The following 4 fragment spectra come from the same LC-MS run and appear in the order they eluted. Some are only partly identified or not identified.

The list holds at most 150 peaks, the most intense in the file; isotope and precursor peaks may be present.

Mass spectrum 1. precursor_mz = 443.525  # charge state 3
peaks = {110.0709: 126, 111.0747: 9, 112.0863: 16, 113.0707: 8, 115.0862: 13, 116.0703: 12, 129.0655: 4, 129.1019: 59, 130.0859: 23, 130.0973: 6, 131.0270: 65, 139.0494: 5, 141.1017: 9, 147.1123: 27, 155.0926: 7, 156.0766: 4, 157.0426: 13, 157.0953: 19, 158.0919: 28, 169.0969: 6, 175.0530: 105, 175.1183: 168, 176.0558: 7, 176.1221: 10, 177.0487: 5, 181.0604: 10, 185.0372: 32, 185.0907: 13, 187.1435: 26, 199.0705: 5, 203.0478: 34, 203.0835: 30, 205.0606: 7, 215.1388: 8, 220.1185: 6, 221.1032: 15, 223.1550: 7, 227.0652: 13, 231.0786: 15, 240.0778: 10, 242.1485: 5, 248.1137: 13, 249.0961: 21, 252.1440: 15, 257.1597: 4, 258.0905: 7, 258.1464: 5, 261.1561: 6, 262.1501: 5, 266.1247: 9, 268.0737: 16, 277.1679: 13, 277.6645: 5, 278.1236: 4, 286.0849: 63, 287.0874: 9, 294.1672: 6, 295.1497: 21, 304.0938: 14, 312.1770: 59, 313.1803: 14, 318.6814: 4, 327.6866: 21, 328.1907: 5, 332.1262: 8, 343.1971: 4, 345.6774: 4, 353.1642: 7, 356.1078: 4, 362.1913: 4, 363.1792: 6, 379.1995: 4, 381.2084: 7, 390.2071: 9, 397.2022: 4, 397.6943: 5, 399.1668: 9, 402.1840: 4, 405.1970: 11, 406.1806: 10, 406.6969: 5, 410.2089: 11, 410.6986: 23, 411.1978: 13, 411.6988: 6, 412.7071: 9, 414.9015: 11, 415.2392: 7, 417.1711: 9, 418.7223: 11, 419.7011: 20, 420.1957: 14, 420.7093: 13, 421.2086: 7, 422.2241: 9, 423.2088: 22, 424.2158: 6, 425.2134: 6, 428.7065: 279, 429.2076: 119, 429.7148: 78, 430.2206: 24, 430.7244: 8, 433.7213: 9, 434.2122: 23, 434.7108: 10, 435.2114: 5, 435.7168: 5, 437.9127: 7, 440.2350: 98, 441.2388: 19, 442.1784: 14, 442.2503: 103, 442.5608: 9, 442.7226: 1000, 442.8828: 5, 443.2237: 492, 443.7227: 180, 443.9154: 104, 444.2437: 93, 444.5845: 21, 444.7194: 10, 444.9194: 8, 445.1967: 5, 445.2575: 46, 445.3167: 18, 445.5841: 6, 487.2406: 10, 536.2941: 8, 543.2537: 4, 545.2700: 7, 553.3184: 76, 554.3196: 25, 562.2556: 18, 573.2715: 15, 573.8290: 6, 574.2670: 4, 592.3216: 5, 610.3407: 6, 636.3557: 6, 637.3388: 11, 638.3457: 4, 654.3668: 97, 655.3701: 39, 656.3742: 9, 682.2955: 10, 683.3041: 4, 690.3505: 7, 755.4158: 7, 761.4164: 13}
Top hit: ED[Dehydrated]EDPAKGDQSR
Certainty: 15%
Other candidates: E[Dehydrated]DEDPAKGDQSR [5%]; EDE[Dehydrated]DPAKGDQSR [5%]
These differ only in where the modification sits.
Marked peaks (top candidate): imm. R-NH3 (112.0863), y1-NH3 (158.0919), y1 (175.1183), y1 13C (176.1221), a2 (199.0705), b2 (227.0652), y2 (262.1501), y6++ (345.6774), b3 (356.1078), y3 (390.2071), y9++ (487.2406), y5 (562.2556), y6 (690.3505)

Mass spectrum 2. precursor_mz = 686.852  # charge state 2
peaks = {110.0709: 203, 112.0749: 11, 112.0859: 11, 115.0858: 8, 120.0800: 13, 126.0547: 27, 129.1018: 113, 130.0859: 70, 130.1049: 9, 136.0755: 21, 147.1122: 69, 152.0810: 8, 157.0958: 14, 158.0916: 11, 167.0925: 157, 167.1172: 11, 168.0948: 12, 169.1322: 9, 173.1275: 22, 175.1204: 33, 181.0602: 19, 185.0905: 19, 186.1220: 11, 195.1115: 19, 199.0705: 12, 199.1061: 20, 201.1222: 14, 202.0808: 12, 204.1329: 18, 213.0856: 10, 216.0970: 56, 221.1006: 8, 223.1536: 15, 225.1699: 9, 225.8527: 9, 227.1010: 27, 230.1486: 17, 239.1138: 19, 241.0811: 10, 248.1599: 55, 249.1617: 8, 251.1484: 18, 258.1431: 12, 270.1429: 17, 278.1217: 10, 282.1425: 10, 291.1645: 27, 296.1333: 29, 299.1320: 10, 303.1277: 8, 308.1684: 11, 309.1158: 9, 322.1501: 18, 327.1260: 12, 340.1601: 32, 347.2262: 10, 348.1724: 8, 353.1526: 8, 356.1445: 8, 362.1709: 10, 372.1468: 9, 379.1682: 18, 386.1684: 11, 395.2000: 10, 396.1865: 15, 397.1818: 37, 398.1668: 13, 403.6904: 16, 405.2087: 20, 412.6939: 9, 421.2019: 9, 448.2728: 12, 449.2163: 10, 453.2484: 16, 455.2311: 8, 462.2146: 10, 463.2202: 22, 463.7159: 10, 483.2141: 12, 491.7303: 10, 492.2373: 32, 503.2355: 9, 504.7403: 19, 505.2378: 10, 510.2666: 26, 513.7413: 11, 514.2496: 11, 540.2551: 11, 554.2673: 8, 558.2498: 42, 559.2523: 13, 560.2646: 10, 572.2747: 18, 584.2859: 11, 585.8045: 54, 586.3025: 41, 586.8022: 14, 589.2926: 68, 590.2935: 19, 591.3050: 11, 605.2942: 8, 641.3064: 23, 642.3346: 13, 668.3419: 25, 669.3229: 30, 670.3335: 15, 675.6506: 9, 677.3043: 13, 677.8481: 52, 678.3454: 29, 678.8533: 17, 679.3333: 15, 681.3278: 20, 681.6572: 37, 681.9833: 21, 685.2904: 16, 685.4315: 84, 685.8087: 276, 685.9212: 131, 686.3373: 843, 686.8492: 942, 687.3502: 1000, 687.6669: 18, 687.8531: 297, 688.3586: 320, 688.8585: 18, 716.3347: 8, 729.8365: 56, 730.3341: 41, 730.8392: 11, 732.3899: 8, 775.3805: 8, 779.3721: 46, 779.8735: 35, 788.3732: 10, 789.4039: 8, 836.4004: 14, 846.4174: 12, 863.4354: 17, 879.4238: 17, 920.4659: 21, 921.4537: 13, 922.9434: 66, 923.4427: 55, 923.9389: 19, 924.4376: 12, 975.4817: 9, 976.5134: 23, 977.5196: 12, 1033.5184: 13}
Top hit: TTH[Carbamidomethyl]LMFHTVTK
Certainty: 70%
Marked peaks: imm. H (110.0709), imm. F (120.0800), y1-H2O (129.1018), y1-NH3 (130.0859), y1-H2O 13C (130.1049), y1 (147.1122), b2-H2O (185.0905), y2-H2O (230.1486), y2 (248.1599), y2 13C (249.1617), y3 (347.2262), b3-H2O (379.1682), b3 (397.1818), y4 (448.2728), b7++ (463.2202), b8-H2O++ (504.7403), b8-H2O++ 13C (505.2378), b4 (510.2666), b8++ (513.7413), internal TH[Carbamidomethyl]LM (540.2551), b9-H2O++ (554.2673), y9++ (585.8045), y9++ 13C (586.3025), y9++ 13C2 (586.8022), b5 (641.3064), prec-H2O++ (677.8481), prec-H2O++ 13C (678.3454), prec-H2O++ 13C2 (678.8533), prec++ (686.8492), prec++ 13C (687.3502), prec++ 13C2 (687.8531), prec++ 13C3 (688.3586), y6 (732.3899), b6 (788.3732), y7-NH3 (846.4174), y7 (863.4354), y8 (976.5134), y8 13C (977.5196)

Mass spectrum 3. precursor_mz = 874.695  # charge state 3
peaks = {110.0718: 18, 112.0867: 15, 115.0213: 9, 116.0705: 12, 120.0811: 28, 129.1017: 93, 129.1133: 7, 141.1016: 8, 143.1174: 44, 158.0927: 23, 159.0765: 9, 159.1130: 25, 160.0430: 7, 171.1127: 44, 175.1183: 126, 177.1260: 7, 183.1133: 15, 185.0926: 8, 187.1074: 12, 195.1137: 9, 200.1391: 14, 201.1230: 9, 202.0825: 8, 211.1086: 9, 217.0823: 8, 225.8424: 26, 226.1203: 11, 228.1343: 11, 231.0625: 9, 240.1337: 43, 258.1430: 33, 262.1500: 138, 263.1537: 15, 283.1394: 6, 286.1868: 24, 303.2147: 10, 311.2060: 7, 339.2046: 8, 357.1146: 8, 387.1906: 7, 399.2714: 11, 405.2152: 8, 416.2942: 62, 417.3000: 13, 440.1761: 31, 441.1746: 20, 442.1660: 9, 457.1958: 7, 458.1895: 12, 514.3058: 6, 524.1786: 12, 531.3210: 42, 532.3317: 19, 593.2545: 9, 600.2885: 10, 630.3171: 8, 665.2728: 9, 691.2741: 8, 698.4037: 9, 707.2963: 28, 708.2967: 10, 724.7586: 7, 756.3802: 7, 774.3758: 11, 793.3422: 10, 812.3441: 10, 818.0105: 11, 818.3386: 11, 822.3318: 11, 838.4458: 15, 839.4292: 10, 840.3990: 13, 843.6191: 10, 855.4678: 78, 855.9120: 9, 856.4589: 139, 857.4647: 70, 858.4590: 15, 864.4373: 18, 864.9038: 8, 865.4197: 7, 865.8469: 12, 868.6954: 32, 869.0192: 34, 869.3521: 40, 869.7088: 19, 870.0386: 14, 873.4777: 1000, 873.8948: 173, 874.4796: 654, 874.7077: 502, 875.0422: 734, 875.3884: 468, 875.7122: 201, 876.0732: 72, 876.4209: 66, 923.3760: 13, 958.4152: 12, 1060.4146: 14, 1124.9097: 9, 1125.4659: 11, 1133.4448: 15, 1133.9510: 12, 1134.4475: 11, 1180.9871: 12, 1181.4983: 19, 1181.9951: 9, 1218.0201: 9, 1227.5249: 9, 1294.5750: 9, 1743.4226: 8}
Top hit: VASVFANADKGDDEKNTDNSEDSR with a calcium ion in place of two protons (+37.947 Da) (unlocalised)
Certainty: 40%
Marked peaks: imm. R-NH3 (112.0867), imm. F (120.0811), imm. R (129.1133), a2 (143.1174), y1-NH3 (158.0927), b2 (171.1127), y1 (175.1183), b3-H2O (240.1337), b3 (258.1430), y2 (262.1500), y2 13C (263.1537), b4-H2O (339.2046), internal ASVF (405.2152), y5 (593.2545), y6 (707.2963), y6 13C (708.2967), b15++ (793.3422), y7 (822.3318), prec-H2O+++ (868.6954), prec-NH3+++ (869.0192), prec-NH3+++ 13C (869.3521), y8 (923.3760), b18++ (958.4152), y20-NH3++ (1124.9097), y20++ (1133.4448), y20++ 13C (1133.9510), y20++ 13C2 (1134.4475), b22++ (1180.9871), b22++ 13C (1181.4983), b22++ 13C2 (1181.9951), y11 (1294.5750)

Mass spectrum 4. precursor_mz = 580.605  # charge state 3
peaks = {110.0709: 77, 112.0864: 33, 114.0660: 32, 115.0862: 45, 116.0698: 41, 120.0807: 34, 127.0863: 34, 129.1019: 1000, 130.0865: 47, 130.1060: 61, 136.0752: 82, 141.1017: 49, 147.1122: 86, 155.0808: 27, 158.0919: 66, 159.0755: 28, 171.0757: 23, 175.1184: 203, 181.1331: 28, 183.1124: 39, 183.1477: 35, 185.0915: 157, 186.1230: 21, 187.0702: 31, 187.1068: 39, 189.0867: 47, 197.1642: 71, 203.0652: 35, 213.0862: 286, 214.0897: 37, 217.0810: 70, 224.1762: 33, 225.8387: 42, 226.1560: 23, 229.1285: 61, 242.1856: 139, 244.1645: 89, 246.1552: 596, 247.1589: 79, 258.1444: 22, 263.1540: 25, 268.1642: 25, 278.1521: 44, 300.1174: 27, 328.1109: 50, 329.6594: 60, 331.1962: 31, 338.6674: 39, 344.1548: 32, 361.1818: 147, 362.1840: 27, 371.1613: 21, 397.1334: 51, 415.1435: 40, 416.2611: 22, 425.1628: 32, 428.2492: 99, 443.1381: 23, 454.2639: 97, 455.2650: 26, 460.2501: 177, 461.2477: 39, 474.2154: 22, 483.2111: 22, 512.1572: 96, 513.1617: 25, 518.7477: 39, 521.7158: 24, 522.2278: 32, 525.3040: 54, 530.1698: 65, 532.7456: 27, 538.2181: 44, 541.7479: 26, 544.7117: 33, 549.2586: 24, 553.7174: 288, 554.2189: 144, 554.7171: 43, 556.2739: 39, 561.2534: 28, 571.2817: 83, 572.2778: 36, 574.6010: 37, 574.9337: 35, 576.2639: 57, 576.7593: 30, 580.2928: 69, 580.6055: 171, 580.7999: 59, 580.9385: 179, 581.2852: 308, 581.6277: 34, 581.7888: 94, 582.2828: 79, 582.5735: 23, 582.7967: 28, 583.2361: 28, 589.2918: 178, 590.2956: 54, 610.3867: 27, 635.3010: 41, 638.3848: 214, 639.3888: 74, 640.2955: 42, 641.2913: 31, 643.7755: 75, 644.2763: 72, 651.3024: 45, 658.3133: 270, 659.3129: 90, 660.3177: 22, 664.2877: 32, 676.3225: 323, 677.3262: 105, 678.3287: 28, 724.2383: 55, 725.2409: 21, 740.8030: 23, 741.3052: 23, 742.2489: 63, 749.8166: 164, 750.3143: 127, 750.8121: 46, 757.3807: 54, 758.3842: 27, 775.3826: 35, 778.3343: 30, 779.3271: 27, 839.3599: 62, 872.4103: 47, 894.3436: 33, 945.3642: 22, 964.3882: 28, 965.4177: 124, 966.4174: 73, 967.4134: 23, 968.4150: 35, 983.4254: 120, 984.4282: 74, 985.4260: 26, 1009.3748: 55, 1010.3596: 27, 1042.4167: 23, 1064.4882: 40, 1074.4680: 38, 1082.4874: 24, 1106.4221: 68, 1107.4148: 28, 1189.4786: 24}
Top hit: KIPDPDSDDVS[Dehydrated]EVDAR
Certainty: 65%
Other candidates: KIPDPDSDD[Dehydrated]VSEVDAR [15%]
These differ only in where the modification sits.
Marked peaks (top candidate): imm. R-NH3 (112.0864), y1-NH3 (158.0919), y1 (175.1184), b2-H2O (224.1762), y2-NH3 (229.1285), b2 (242.1856), y2 (246.1552), y2 13C (247.1589), internal PDS (300.1174), internal DPD (328.1109), y6++ (329.6594), y3-NH3 (344.1548), y3 (361.1818), y3 13C (362.1840), internal DPDS (415.1435), internal PDPD (425.1628), b4 (454.2639), b4 13C (455.2650), y4 (460.2501), b9-H2O++ (483.2111), internal PDSDD (530.1698), b10-H2O++ (532.7456), b10++ (541.7479), y5-H2O (571.2817), prec-H2O+++ (574.6010), prec-H2O+++ 13C (574.9337), b11++ (576.2639), prec+++ (580.6055), prec+++ 13C (580.9385), y5 (589.2918), y5 13C (590.2956), y12++ (643.7755), y12++ 13C (644.2763), y6 (658.3133), y6 13C (659.3129), y6 13C2 (660.3177), y14-H2O++ (740.8030), y14-H2O++ 13C (741.3052), y14++ (749.8166), y14++ 13C (750.3143), y14++ 13C2 (750.8121), y7 (757.3807), y7 13C (758.3842), y8 (872.4103), b9-H2O (965.4177), b9-H2O 13C (966.4174), b9-H2O 13C2 (967.4134), b9 (983.4254), b9 13C (984.4282), b9 13C2 (985.4260), b10-H2O (1064.4882), y10 (1074.4680), b10 (1082.4874)

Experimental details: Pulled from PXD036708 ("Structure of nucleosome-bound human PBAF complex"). The sample was obtained from Homo sapiens. Structural study of the recombinant 13-subunit human PBAF chromatin remodeling complex bound to an in vitro acetylated nucleosome in the ADP-BeF3 state. Cross-linking mass spectrometry of the PBAF-nucleosome complex supported cryo-EM model building; the three runs are repeat injections of one cross-linked sample. Conditions of this sample: strain: Expi293F; material: purified recombinant PBAF complex bound to acetylated nucleosome; treatment: DSS cross-linking with ADP-BeF3. The digestion used trypsin. Setup: Q Exactive, HCD.